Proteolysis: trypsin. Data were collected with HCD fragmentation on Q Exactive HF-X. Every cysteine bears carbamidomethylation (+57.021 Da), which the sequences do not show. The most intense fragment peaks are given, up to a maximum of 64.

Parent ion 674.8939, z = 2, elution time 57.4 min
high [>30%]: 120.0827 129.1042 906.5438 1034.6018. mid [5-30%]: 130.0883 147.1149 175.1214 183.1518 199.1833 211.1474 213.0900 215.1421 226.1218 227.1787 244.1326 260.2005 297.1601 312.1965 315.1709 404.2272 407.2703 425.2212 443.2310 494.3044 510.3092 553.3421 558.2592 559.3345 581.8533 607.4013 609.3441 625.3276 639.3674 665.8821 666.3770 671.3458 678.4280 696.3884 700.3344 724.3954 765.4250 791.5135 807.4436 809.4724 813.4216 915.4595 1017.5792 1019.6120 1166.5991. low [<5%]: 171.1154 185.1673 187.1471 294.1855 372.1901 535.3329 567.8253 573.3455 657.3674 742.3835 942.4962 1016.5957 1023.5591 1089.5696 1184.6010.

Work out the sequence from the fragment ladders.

Precursor: m/z 674.8939; charge: 2+; neutral mass: 1347.773 Da.

The y series goes from the C-terminus, and its starting value is water plus a proton (19.018):
y1 147.1149: +128.0971 = K
y2 260.2005: +113.0856 = L/I
y3 407.2703: +147.0698 = F
y4 494.3044: +87.0341 = S
y6 678.4280: +184.1236 = a gap that fits A + L/I (order open)
y7 791.5135: +113.0855 = L/I
y8 906.5438: +115.0303 = D
y9 1034.6018: +128.0580 = Q
Whole peptide (MH+) minus the last y ion: 314.18 = a gap that fits K + W (order open)

Take a proton (1.007) as the start and read the b series from the N-terminus:
b ion 315.1709: +314.1636 = a gap that fits K + W (order open)
b ion 443.2310: +128.0601 = Q
b ion 558.2592: +115.0282 = D
b ion 671.3458: +113.0866 = L/I
b ion 742.3835: +71.0377 = A
b ion 942.4962: +200.1127 = a gap that fits L/I + S, or T + V (order open)
b ion 1089.5696: +147.0734 = F
Difference between MH+ less water and the last b ion: 241.20 = unidentified residues

b 742.3835 plus y 494.3044 differs from the neutral mass plus two protons by 113.10 = L/I

These singly charged ions give only part of the sequence: <gap 314.1636>QDLALSFLK. Read L as L or I.

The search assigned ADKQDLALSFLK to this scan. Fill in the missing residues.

314.1636: ADK, 314.159 by calculation
Total: 1347.740 Da calculated, 1347.773 Da from the precursor.

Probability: 0.90
Peak annotations:
129.1042 → y1-18
906.5438 → y8
120.0827 → imm F
1034.6018 → y9
581.8533 → y10^2
147.1149 → y1
494.3044 → y4
260.2005 → y2
678.4280 → y6
443.2310 → b4
791.5135 → y7
666.3770 → precursor-17^2
130.0883 → y1-17
244.1326 → int. DK
407.2703 → y3
1017.5792 → y9-17
297.1601 → b3-18
665.8821 → precursor-18^2
558.2592 → b5
639.3674 → y11^2
425.2212 → b4-18
315.1709 → b3
671.3458 → b6
742.3835 → b7
372.1901 → int. DKQ
1016.5957 → y9-18
573.3455 → y10-17^2
942.4962 → b9
1089.5696 → b10